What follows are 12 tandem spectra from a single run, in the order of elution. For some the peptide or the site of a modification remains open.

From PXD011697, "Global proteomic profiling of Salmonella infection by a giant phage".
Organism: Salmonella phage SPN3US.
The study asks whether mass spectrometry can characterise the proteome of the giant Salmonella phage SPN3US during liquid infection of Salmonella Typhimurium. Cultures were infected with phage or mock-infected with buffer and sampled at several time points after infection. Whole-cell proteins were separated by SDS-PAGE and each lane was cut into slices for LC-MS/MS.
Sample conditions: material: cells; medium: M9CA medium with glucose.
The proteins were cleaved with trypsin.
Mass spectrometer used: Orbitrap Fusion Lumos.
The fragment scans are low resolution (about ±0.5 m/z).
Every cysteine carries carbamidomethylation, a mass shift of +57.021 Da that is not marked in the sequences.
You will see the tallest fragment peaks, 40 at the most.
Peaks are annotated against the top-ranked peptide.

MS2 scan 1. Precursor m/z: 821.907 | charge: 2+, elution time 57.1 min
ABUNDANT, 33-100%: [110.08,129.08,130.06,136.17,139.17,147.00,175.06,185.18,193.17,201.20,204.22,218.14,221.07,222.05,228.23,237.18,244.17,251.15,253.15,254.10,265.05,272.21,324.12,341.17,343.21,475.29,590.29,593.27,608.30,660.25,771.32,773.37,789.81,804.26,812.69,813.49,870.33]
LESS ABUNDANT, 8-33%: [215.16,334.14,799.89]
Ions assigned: imm. H 110.08, y1-H2O+ 129.08, y1+ 147.00, y2+ 218.14, b2+ 265.05, y4+ 475.29, b5+ 608.30, y6+ 660.25, b6+ 771.32, y7+ 773.37, prec-H2O++ 812.69, b7+ 870.33
Interpretation: (+26.02)-THLDDYVIGQEQAK (30%) / something else (70%)

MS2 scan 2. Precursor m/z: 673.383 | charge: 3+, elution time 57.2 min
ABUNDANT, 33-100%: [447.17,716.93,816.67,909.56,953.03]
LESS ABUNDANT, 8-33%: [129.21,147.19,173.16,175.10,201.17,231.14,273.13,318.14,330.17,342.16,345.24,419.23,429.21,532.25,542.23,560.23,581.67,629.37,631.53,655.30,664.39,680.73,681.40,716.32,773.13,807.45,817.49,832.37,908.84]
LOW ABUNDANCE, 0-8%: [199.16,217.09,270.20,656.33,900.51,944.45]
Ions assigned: a2+ or y3++ 173.16, y1+ 175.10, b2+ 201.17, y3+ 345.24, b9-H2O++ 419.23, a7+ or y18-H2O+++ 629.37, y11++ 631.53, y12++ 680.73, y13++ 716.32, y14++ 773.13, y7+ 807.45, y15++ 816.67, y17++ 908.84, y18++ 953.03
Interpretation: LSGQSIAVVAQRPIHDVAR selected as M+1 (98%)
Share of listed intensity explained: 41% | Bonds covered: 10 of 18 | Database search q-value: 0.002

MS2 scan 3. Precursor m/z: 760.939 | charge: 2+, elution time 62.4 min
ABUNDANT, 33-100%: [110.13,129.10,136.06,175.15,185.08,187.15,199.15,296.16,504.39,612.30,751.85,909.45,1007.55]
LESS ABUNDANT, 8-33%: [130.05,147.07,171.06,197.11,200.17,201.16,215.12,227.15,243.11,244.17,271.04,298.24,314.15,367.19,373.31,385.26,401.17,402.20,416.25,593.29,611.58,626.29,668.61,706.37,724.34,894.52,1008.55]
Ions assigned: y1-H2O+ 129.10, y1+ 147.07, a2+ 215.12, b2+ 243.11, b3-H2O+ 296.16, b3+ 314.15, b4-H2O+ 367.19, b4+ 385.26, y4+ 416.25, b6+ or y6+ 612.30, y7-NH3+ 724.34, prec-H2O++ 751.85, y9+ or b9+ 909.45, y10+ 1008.55
Interpretation: Q(+0.98)LAAQVPAEPVVLGK (99%)
Share of listed intensity explained: 37% | Bonds covered: 6 of 14 | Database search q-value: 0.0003

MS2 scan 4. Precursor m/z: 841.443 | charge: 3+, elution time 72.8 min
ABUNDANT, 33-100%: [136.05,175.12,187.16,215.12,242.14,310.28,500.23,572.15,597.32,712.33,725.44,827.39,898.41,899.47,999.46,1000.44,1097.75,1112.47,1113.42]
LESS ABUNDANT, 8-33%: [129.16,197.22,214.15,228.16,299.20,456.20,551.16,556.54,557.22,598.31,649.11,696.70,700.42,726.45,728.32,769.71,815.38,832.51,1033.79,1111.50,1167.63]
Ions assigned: y1+ 175.12, a2+ 187.16, b2+ 215.12, y2-H2O+ 228.16, y5++ 299.20, b4+ 456.20, y9++ 500.23, y10++ 557.22, y5+ 597.32, y5+ isotope 598.31, b11++ 649.11, y6+ 712.33, b6+ 725.44, b6+ isotope 726.45, y13++ 728.32, y20+++ 769.71, y7+ 827.39, y8+ 898.41, y8+ isotope 899.47, y9+ 999.46, y9+ isotope 1000.44, y18++ 1033.79, y19++ 1097.75, y10+ 1112.47
Interpretation: LTIQIRPPM(+15.99)DDLLTADDHTIAR selected as M+1 (99%)
Share of listed intensity explained: 66% | Bonds covered: 13 of 21 | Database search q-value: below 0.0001

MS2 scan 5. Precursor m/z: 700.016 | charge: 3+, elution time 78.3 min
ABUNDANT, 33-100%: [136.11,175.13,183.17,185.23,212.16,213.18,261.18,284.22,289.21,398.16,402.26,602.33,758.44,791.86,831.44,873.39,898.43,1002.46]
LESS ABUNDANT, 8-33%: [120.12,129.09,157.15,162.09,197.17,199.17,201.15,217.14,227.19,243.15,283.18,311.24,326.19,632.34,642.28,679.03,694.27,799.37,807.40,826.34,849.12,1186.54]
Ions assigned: imm. Y 136.11, y1-H2O+ 157.15, y1+ 175.13, a2+ 261.18, y2+ or b2+ 289.21, y3+ or b3+ 402.26, y12++ 679.03, prec-H2O+++ 694.27, y14++ 791.86, y7+ 826.34, y15++ or b15++ 849.12
Interpretation: (+26.02)-VYLNPEACSVIHDATLNR (40%) / something else (60%)

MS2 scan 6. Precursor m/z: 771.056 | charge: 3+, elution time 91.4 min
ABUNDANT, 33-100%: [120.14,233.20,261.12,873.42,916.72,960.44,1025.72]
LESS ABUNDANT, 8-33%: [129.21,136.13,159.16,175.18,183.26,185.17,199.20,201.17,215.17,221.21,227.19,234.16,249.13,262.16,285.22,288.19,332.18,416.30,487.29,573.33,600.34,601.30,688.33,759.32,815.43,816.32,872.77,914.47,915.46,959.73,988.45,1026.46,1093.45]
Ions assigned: imm. F 120.14, imm. Y 136.13, imm. W 159.16, y1+ 175.18, a2+ 233.20, b2+ 261.12, y2+ 288.19, b6++ 332.18, y4+ 416.30, y5+ 487.29, y6+ 600.34, y14-H2O++ 815.43, y15++ 873.42, y16++ 916.72, y17++ 960.44, b8-NH3+ 988.45, y18++ 1025.72, y10+ 1093.45
Interpretation: FLMSSPWRPDYCAVIAGALR selected as M+1 (99%)
Share of listed intensity explained: 70% | Bonds covered: 11 of 19 | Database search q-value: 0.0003

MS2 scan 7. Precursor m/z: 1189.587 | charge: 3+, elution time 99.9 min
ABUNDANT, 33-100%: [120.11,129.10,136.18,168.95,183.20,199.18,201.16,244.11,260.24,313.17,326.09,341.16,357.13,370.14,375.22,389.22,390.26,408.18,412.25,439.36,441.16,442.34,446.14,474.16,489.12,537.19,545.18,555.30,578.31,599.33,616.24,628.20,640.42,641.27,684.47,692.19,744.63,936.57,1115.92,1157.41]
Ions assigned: no assignments
Interpretation: unidentified

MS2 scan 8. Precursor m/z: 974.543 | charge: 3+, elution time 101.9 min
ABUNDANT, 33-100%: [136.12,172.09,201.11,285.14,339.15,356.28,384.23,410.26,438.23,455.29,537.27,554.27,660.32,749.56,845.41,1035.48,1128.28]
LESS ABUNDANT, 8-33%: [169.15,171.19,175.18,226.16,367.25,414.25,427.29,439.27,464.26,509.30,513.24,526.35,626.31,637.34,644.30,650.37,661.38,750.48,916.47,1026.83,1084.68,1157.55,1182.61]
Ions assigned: b2+ 172.09, b3+ 285.14, b4+ 384.23, a5+ 427.29, b5-NH3+ 438.23, b5-NH3+ isotope 439.27, b5+ 455.29, y4+ 464.26, a6+ 526.35, b6+ 554.27, b7-NH3+ 650.37, y6+ 660.32, y6+ isotope 661.38, y8+ 845.41, y9+ 916.47, y22++ 1026.83, y23++ 1084.68, y24++ 1128.28, y12+ 1157.55
Interpretation: GNLVAVISN(+0.98)GTAVLGLGNIGALAGKPVMEGK (80%) / GNLVAVISNGTAVLGLGN(+0.98)IGALAGKPVMEGK (5%)
Localization is not certain.

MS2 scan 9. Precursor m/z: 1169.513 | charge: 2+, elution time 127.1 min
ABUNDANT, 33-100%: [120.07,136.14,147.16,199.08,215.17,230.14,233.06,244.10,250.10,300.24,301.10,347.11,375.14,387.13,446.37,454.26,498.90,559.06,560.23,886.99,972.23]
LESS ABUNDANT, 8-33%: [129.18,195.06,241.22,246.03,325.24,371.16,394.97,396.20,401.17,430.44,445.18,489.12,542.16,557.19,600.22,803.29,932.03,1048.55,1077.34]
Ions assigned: no assignments
Interpretation: none found

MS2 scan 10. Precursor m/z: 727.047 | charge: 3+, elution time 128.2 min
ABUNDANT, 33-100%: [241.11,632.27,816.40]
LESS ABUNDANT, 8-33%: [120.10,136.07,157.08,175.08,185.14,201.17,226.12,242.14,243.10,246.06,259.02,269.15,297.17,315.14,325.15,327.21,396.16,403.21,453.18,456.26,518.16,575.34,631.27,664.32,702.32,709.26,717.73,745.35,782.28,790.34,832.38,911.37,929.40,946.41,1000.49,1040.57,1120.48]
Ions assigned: y1-H2O+ 157.08, y1+ 175.08, a2+ 241.11, b2+ 269.15, b5++ 297.17, y3+ 403.21, y4+ 518.16, b5-H2O+ 575.34, y5+ 631.27, b6+ 664.32, y6+ 702.32, b8-H2O+ 790.34, y7+ 816.40, y8-H2O+ 911.37, y8+ 929.40, y9+ 1000.49
Interpretation: (+26.02)-EIPQVAGSLEEALNALDLDR (65%) / something else (35%)

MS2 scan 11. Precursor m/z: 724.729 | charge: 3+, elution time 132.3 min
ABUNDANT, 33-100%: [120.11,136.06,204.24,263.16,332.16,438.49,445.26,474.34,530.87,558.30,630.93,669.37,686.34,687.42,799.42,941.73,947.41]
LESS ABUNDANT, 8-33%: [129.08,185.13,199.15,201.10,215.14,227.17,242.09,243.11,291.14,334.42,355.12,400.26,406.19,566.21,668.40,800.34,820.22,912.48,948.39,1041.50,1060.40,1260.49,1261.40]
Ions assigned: y1-H2O+ 129.08, imm. Y 136.06, y2+ 204.24, a2+ 263.16, b2+ 291.14, y4+ 332.16, y8++ 400.26, b3+ 406.19, y5+ 445.26, b8++ 474.34, b9++ 530.87, y6+ 558.30, b10++ 566.21, b11++ 630.93, y7-H2O+ or y14-H2O++ 668.40, y7+ 686.34, y8+ 799.42, y8+ isotope 800.34, y9+ 912.48, y18++ 941.73, b8+ 947.41, b8+ isotope 948.39, y10+ 1041.50, b9+ 1060.40, b11+ 1260.49, b11+ isotope 1261.40
Interpretation: (+26.02)-TYDIYHGALAELIQLLGAGK (30%) / something else (70%)

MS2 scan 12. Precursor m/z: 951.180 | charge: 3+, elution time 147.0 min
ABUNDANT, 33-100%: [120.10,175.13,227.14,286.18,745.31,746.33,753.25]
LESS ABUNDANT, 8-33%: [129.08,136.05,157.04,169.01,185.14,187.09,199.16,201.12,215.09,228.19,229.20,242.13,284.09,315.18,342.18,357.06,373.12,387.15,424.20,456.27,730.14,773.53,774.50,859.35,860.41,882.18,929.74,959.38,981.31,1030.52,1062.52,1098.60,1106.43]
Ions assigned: imm. F 120.10, y1-H2O+ 157.04, y1+ 175.13, b4+ 357.06, y6++ 373.12, b14++ or b7+ 730.14, y6+ 745.31, y6+ isotope 746.33, y8+ 959.38, y9+ 1106.43
Interpretation: GIGEELMTLSNIVTGVEFTLPLNVFR selected as M+2 (75%) / something else (25%)